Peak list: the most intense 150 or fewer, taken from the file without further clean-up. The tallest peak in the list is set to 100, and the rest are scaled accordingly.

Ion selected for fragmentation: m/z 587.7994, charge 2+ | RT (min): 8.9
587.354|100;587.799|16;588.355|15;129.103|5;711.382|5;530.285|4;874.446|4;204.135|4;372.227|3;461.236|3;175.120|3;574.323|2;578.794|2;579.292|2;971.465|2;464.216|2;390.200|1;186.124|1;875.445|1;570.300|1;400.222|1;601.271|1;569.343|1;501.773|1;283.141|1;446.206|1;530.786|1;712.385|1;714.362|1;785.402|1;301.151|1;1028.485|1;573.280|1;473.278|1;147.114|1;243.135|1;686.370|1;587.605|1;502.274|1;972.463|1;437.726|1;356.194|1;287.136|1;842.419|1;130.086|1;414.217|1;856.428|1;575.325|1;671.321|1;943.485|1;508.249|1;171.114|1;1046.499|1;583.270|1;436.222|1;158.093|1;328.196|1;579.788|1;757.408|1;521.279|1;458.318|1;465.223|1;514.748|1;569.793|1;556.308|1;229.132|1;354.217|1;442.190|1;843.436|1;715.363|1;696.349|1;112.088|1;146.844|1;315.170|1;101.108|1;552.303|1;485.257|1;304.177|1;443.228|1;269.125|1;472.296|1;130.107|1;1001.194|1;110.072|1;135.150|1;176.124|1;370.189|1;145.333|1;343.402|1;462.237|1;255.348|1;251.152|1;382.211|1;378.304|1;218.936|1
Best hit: DGKYHLAGEGK
Match confidence: very strong
Competing matches: nothing close
Modified residues: none | Mass error: +5.5 ppm | Cleavages seen: 10 of 10 | Source protein: Enolase (eno, Q72F92) | Position in protein: 251-261 | Taxon: Nitratidesulfovibrio vulgaris
Peak annotations: imm(K) (101.108), imm(H) (110.072), y_1-H2O (129.103), y_1-NH3 (130.086), y_1-H2O isotope (130.107), y_1 (147.114), y_2-H2O (186.124), y_2 (204.135), int HL (251.152), b_3-H2O (283.141), b_3 (301.151), y_3-H2O (315.170), y_7++ (356.194), y_4 (390.200), int YHL (414.217), a_4 (436.222), y_8++ (437.726), y_5-H2O (443.228), b_4-H2O (446.206), y_5 (461.236), y_5 isotope (462.237), b_4 (464.216), b_4 isotope (465.223), y_9++ (501.773), y_9++ isotope (502.274), b_10++ (514.748), y_10-H2O++ (521.279), y_10++ (530.285), y_10++ isotope (530.786), y_6-H2O (556.308), a_5 (573.280), y_6 (574.323), y_6 isotope (575.325), parent-H2O++ (578.794), parent-H2O++ isotope (579.292), b_5-H2O (583.270), parent++ (587.799), b_5 (601.271), a_6 (686.370), b_6-H2O (696.349), y_7 (711.382), y_7 isotope (712.385), b_6 (714.362), b_6 isotope (715.363), b_7 (785.402), b_8 (842.419), y_8-H2O (856.428), y_8 (874.446), y_8 isotope (875.445), b_9 (971.465), b_9 isotope (972.463), b_10 (1028.485)

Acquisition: Species in the dataset: Nitratidesulfovibrio vulgaris str. Hildenborough and Methanococcus maripaludis S2. Enzyme: trypsin. Fragmentation was carried out by HCD, with Orbitrap Exploris 480 as the instrument.